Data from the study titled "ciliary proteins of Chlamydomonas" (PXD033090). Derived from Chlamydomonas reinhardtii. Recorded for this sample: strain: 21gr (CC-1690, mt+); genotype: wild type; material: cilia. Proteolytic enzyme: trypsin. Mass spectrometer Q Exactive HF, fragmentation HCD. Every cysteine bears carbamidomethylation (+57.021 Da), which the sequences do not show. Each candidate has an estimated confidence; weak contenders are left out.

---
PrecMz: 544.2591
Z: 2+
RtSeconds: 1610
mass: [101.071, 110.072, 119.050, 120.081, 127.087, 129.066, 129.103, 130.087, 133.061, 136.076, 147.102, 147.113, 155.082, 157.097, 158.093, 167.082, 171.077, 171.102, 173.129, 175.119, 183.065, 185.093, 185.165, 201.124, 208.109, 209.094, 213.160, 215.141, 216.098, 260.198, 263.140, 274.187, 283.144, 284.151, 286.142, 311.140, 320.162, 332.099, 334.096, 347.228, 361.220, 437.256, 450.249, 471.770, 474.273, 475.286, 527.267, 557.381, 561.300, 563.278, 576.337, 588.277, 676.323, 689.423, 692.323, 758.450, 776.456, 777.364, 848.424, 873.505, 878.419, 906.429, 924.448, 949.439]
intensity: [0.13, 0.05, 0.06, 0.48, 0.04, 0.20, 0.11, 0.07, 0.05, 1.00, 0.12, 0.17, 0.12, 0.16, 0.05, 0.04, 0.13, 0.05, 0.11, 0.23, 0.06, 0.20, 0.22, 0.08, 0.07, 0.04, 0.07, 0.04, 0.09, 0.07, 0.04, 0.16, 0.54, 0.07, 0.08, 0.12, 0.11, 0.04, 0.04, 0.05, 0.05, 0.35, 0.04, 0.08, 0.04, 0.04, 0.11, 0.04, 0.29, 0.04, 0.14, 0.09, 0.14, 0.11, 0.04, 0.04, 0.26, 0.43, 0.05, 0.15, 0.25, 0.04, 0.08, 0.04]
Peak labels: 120.08 imm(F); 136.08 imm(Y); 158.09 y1-17; 175.12 y1; 274.19 y2; 283.14 a2; 311.14 b2; 474.27 y4; 561.30 y5; 676.32 y6; 777.36 y7; 906.43 y8-18; 924.45 y8
Best candidate: YFTDSAEVR
Assignment confidence: very strong, 99%
Lower-ranked matches: none found
Modifications: none
Formula: C48H70N12O17
Theoretical neutral mass: 1086.4982 Da
Mass error: +5.0 ppm
Matched intensity: 42%
Bond coverage: 7 of 8
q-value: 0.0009
Protein match: Uncharacterized protein (CHLRE_15g637050v5, A8JEB9)
Location: 56-64
Organism: Chlamydomonas reinhardtii
Neutral mass: 1086.504 Da
Peptide ends: one end was not made by the enzyme